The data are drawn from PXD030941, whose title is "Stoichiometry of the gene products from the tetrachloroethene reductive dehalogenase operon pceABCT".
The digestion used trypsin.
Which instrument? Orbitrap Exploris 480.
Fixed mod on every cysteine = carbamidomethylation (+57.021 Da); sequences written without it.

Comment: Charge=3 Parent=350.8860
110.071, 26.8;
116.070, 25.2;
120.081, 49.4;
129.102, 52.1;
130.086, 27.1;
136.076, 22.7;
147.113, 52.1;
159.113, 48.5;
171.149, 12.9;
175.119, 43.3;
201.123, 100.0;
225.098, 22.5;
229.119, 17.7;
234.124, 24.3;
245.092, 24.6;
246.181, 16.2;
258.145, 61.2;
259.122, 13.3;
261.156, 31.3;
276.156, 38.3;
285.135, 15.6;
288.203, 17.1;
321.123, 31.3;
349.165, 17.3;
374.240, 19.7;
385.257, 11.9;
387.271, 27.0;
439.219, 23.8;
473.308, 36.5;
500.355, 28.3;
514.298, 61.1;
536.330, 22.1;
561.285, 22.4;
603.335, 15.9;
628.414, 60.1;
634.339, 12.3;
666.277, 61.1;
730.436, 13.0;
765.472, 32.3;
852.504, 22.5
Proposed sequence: VVSHQLLVR
Reliability: 99%
Chemical formula: C47H83N15O12
Calculated monoisotopic mass: 1049.6346 Da
Mass error: +1.5 ppm
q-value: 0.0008
Observed mass: 1049.636 Da
Specificity: one end was not made by the enzyme
Stretches of unproven order: L7-V8
Matched peaks: 628.414 -> y5, 175.119 -> y1, 765.472 -> y6, 500.355 -> y4, 387.271 -> y3, 110.071 -> Imm-H, 852.504 -> y7, 171.149 -> a2